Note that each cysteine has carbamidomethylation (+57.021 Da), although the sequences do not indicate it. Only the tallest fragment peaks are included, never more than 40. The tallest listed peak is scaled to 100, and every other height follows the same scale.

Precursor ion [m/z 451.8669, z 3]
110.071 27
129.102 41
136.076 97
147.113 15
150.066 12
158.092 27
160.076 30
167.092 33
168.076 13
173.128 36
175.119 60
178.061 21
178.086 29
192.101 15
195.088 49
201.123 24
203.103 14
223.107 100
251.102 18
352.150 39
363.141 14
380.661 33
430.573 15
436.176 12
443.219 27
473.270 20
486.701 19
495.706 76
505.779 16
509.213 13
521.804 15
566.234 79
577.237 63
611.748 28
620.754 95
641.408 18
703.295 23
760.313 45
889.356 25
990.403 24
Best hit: ISYTEGHGSSCR (confidence 99%)
Mods: only the fixed ones
Formula: C54H84N18O21S
Theoretical neutral mass: 1352.5779 Da
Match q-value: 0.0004
Protein: Link domain-containing protein (MGAL_10B058414, A0A8B6BRW7)
Protein positions: 846-857
Protein's organism: Mytilus galloprovincialis
Measured neutral mass: 1352.579 Da
Residues whose order the peaks leave open: none
Annotated peaks: 110.071 = immonium H, 136.076 = immonium Y, 158.092 = y1-NH3, 167.092 = int. GH-CO, 168.076 = y2²⁺, 173.128 = a2, 175.119 = y1, 195.088 = int. GH, 201.123 = b2, 223.107 = int. SY-CO, 251.102 = int. SY, 352.150 = y6²⁺, 380.661 = y7²⁺, 436.176 = y8-H2O²⁺, 486.701 = y9-H2O²⁺, 495.706 = y9²⁺, 509.213 = y4, 566.234 = y5, 577.237 = y10²⁺, 611.748 = y11-H2O²⁺, 620.754 = y11²⁺, 703.295 = y6, 760.313 = y7, 889.356 = y8, 990.403 = y9

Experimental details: The sample was taken from Mytilus galloprovincialis. Marine mussels were exposed for 3 days to benzo[a]pyrene, fullerene (nC60) or mixtures of benzo[a]pyrene with 1 mg/L nC60, against a DMSO vehicle control, to study the interaction of the two contaminants. Label-free shotgun proteomics of digestive gland tissue (3 pooled mussels per replicate) was used alongside DNA damage biomarkers and chemical uptake measurements. Recorded for this sample: material: digestive gland. Enzyme: trypsin. Run on LTQ Orbitrap Velos.